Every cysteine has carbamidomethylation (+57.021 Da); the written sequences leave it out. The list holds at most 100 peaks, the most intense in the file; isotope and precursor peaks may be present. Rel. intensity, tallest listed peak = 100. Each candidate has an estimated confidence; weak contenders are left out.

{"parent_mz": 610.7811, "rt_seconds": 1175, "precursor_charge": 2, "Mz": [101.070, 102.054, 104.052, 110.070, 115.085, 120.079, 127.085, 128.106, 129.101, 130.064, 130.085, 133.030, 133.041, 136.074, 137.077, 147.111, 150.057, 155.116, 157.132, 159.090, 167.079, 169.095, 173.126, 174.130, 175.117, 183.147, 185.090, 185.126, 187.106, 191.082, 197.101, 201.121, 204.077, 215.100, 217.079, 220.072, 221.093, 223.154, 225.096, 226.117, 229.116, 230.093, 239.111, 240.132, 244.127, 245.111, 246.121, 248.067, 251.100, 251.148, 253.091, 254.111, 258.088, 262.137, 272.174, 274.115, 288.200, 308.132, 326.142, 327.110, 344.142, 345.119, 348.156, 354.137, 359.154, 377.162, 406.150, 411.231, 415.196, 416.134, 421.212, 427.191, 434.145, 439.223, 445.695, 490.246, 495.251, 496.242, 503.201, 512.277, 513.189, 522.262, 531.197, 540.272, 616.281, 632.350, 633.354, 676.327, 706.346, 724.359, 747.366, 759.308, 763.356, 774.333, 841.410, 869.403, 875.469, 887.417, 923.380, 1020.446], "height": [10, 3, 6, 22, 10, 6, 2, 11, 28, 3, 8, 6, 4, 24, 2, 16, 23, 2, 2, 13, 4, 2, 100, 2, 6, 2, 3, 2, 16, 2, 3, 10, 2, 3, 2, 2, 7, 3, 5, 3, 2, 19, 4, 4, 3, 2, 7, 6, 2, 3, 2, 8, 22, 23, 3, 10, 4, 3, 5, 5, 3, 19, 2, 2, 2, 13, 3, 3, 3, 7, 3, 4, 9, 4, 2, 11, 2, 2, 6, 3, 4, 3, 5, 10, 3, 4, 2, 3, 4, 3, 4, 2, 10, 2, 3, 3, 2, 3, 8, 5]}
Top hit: TVPCSWLDDK
Match confidence: 99%
Other possibilities: -
Modifications: only the fixed ones | Theoretical neutral mass: 1219.5543 Da | Precursor error: -5.5 ppm | Bond coverage: 8 of 9 | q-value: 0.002 | Precursor neutral mass: 1219.548 Da | Specificity: one end was not made by the enzyme | Order not fixed by the main ion series: T1-V2
Peak labels:
* 129.101 = y_1-H2O
* 130.085 = y_1-NH3
* 133.041 = imm(C(cam))
* 147.111 = y_1
* 159.090 = imm(W)
* 173.126 = a_2
* 174.130 = a_2 13C
* 201.121 = b_2
* 244.127 = y_2-H2O
* 245.111 = y_2-NH3
* 262.137 = y_2
* 327.110 = internal PCS-H2O
* 344.142 = internal LDD
* 345.119 = internal PCS
* 359.154 = y_3-H2O
* 377.162 = y_3
* 415.196 = internal WLD
* 416.134 = internal CSW-H2O
* 434.145 = internal CSW
* 490.246 = y_4
* 531.197 = internal PCSW
* 676.327 = y_5
* 759.308 = internal PCSWLD
* 763.356 = y_6
* 923.380 = y_7

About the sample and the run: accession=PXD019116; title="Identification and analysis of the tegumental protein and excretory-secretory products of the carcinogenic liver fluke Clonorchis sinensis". Species listed for the study: Rattus norvegicus and Clonorchis sinensis. Sample details: time: adult stage. Cleaved with trypsin. The spectra were recorded on LTQ Orbitrap Elite.